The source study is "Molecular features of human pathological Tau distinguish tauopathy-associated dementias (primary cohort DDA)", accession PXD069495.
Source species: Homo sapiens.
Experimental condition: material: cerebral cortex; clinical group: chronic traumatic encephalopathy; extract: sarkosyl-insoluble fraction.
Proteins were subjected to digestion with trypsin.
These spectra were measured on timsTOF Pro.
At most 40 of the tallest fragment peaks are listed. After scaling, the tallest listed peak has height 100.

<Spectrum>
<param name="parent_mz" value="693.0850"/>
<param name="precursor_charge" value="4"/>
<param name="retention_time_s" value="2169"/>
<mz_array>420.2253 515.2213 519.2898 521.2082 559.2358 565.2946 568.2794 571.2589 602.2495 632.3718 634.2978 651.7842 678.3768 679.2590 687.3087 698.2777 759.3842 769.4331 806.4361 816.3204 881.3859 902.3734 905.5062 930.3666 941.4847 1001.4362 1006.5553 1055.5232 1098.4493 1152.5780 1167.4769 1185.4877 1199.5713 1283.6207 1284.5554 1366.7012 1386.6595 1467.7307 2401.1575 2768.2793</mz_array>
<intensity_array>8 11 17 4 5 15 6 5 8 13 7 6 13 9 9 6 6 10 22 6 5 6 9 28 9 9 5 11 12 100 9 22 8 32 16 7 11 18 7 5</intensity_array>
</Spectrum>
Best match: TMHGHDHNVSSVAIMPNGDHIVSASR (0.99)
Modifications: none
Elemental formula: C114H181N39O38S2
Precursor error: +8.6 ppm
Share of listed intensity explained: 71%
Cleavages seen: 15 of 25
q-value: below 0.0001
Measured neutral mass: 2768.311 Da
Residues the ladder does not order: T1-D6, G18-D19, S23-R26
Labelled peaks:
420.2253	y4
515.2213	b9^2
519.2898	y5
521.2082	internal-PNGDH
568.2794	y11-NH3^2
602.2495	b11^2
632.3718	y6
634.2978	internal-PNGDHI
651.7842	b12^2
679.2590	b6
687.3087	b13^2
769.4331	y7
816.3204	b7
902.3734	a8
930.3666	b8
941.4847	y9
1055.5232	y10
1098.4493	b10-H2O
1152.5780	y11
1185.4877	b11-H2O
1283.6207	y12
1284.5554	b12-H2O
1467.7307	y14